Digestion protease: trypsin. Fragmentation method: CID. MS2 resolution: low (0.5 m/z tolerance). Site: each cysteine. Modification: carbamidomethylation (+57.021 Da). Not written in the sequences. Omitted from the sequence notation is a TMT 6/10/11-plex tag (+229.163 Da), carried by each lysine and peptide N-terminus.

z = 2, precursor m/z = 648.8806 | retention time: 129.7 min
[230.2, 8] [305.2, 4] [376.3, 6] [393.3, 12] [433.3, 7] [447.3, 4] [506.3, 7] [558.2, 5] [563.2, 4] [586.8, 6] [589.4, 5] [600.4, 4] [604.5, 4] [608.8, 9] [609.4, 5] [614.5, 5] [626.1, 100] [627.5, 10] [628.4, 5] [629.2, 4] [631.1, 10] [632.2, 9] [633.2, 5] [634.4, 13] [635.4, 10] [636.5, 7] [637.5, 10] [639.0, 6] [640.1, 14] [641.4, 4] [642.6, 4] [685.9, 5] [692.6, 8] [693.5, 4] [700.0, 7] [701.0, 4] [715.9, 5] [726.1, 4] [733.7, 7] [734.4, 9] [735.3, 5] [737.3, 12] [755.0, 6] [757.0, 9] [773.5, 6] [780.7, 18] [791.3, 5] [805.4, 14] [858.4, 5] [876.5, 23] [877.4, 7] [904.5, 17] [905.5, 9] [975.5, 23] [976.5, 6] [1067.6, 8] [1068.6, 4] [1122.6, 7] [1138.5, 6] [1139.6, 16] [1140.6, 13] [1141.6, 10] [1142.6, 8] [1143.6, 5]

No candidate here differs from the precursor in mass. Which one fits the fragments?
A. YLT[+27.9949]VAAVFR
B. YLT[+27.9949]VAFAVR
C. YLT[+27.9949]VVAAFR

(A)
Number of matched b and y ions: 11 for A, 9 for B and 9 for C.

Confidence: 0.90
Ions assigned:
m/z 393.3: b1+
m/z 506.3: b2+
m/z 563.2: y5+
m/z 640.1: prec-H2O++
m/z 734.4: b4+
m/z 735.3: b4+ 13C
m/z 773.5: y7-H2O+
m/z 791.3: y7+
m/z 805.4: b5+
m/z 858.4: b6-H2O+
m/z 876.5: b6+
m/z 877.4: b6+ 13C
m/z 904.5: y8+
m/z 905.5: y8+ 13C
m/z 975.5: b7+
m/z 976.5: b7+ 13C
m/z 1122.6: b8+